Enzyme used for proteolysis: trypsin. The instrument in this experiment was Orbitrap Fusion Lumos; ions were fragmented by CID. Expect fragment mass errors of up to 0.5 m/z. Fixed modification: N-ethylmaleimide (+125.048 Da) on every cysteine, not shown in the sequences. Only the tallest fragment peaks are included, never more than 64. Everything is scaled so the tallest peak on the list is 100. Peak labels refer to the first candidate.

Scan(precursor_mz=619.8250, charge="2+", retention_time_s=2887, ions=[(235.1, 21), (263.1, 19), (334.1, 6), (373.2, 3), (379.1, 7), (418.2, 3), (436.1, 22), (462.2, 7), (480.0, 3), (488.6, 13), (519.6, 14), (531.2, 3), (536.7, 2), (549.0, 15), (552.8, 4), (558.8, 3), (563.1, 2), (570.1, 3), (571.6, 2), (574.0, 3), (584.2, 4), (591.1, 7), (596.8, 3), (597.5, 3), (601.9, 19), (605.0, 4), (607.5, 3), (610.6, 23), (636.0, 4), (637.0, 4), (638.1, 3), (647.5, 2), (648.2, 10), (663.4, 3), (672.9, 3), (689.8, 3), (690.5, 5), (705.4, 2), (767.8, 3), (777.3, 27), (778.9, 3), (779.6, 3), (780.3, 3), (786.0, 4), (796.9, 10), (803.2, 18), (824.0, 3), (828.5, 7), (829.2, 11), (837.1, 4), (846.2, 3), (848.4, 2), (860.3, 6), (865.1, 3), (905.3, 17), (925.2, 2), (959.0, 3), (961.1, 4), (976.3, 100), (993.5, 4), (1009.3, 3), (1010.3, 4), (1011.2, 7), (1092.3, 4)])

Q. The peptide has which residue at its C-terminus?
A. It is lysine (K).

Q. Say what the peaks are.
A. y3 = 379.1, y4 = 436.1, y5 = 549.0, y6 = 648.2, y7 = 777.3, y8 = 905.3, y9 = 976.3, y9²⁺ = 488.6, b2 = 263.1, b3 = 334.1, b4 = 462.2, b5 = 591.1, b7 = 803.2, b8 = 860.3, b10 = 1092.3, y5-H2O = 531.2, a2 = 235.1, p-H2O²⁺ = 610.6

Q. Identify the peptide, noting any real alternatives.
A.
1. YVAQEVLGTMK, firm, 99%

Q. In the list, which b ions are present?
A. b2, b3, b4, b5, b7, b8 and b10.